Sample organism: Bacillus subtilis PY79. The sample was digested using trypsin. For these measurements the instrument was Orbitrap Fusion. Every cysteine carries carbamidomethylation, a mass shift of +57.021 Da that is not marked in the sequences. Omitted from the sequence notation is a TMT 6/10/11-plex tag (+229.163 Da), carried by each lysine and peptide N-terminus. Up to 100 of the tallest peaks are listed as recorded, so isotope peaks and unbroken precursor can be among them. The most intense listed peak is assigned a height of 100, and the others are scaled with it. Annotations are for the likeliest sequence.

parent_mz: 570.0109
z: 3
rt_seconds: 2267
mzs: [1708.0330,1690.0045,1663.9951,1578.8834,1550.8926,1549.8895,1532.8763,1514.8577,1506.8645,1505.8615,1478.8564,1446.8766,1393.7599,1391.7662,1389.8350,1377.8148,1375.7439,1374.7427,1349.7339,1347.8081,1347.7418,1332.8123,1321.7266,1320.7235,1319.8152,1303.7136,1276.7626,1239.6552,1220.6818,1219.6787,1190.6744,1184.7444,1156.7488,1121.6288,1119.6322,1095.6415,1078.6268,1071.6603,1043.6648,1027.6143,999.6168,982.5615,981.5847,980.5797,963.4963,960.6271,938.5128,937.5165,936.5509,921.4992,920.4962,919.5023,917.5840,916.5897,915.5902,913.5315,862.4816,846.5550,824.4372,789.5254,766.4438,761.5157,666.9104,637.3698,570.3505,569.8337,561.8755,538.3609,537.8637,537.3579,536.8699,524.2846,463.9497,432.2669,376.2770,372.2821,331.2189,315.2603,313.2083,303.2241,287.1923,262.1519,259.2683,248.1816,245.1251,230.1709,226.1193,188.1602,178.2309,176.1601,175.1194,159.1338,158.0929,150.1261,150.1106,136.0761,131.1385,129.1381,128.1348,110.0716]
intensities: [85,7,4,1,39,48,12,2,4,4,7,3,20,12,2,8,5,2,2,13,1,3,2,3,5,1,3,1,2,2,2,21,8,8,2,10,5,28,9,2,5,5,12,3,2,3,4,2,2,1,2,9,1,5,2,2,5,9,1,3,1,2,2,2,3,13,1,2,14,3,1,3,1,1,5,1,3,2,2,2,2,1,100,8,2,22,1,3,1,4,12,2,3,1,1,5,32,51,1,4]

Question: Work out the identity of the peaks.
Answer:
175.1194: y1 +R
262.1519: y2 +S
524.2846: y4 +YV
637.3698: y5 +I
862.4816: y7 +PQ
919.5023: y8 +G
1276.7626: y9 +K
1377.8148: y10 +T
331.2189: b1 +T
432.2669: b2 +T
789.5254: b3 +K
846.5550: b4 +G
1071.6603: b6 +PQ
1184.7444: b7 +I
1347.8081: b8 +Y
1446.8766: b9 +V
158.0929: y1-NH3
245.1251: y2-NH3
303.2241: a1
1043.6648: a6
1156.7488: a7
1319.8152: a8
136.0761: Imm-Y
230.1709: intact tag
128.1348: tag reporter
129.1381: tag reporter
131.1385: tag reporter

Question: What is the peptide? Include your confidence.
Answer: TTKGPQIYVSR 0.99

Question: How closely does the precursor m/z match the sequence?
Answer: The calculated m/z equals 570.0101; accordingly, the error equals +1.4 ppm.